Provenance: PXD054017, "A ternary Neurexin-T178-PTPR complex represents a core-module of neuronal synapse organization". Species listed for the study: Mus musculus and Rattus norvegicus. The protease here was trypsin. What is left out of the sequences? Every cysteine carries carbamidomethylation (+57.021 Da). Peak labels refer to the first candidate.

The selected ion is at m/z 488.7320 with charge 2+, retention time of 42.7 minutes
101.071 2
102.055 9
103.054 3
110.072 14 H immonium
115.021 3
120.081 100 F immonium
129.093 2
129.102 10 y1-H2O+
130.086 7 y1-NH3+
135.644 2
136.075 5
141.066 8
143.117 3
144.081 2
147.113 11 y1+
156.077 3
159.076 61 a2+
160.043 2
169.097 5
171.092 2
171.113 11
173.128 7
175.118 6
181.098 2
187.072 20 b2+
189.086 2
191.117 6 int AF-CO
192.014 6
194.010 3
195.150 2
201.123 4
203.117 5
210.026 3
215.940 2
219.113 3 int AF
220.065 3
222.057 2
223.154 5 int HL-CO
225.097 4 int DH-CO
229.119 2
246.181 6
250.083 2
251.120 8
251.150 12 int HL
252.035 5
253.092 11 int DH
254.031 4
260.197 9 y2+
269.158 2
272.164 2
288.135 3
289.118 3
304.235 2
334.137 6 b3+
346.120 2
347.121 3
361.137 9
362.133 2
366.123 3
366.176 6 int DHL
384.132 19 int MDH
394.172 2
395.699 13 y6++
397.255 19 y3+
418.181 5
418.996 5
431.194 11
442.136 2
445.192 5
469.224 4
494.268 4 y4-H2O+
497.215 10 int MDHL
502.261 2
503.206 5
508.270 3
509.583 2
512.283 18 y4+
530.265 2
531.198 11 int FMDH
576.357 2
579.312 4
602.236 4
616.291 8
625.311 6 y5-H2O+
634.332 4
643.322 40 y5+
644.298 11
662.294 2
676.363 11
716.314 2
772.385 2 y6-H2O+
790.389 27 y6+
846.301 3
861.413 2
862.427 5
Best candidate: DAFMDHLK (99%)
Modified residues: none
Molecular formula: C43H65N11O13S
Calculated monoisotopic mass: 975.4484 Da
Explained intensity: 63%
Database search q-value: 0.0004
Observed mass: 975.449 Da
Residues the ladder does not order: D1-A2